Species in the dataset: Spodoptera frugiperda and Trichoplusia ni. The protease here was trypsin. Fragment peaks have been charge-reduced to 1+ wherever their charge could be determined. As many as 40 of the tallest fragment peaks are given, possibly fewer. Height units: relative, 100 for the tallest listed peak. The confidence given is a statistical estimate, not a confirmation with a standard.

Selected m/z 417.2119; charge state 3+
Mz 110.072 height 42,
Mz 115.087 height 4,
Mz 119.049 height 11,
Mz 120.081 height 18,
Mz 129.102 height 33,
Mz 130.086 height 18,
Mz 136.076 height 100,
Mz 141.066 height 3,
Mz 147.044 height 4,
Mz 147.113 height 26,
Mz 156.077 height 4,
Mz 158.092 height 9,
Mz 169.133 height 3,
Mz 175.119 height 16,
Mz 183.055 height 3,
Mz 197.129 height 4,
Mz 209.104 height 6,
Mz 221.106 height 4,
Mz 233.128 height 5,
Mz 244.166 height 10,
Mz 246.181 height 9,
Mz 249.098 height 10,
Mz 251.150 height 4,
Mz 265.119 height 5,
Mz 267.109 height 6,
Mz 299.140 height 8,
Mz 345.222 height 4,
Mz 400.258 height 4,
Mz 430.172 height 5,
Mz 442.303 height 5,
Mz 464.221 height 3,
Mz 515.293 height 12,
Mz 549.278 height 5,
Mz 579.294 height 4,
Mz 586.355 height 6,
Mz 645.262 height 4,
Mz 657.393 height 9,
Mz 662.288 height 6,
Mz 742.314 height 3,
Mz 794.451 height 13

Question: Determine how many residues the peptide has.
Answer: 11 amino acid residues.

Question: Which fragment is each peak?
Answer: y1 +K = 147.11; y2 +V = 246.18; y4 +PV = 442.30; y6 +GS = 586.36; y7 +A = 657.39; y8 +H = 794.45; y1-H2O = 129.10; y1-NH3 = 130.09; a2 = 299.14; int. PV-CO = 169.13; int. PV = 197.13; int. HA = 209.10; int. EH-H2O = 249.10; int. EH = 267.11; int. YEH = 430.17; imm. H = 110.07; imm. Y = 136.08

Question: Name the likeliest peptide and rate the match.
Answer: YYEHAGSPVVK
Assignment confidence: 99%
Other possibilities: none found

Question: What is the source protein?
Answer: SFRICE_006854 (LOC118279440, A0A2H1W627, Spodoptera frugiperda), residues 488 to 498.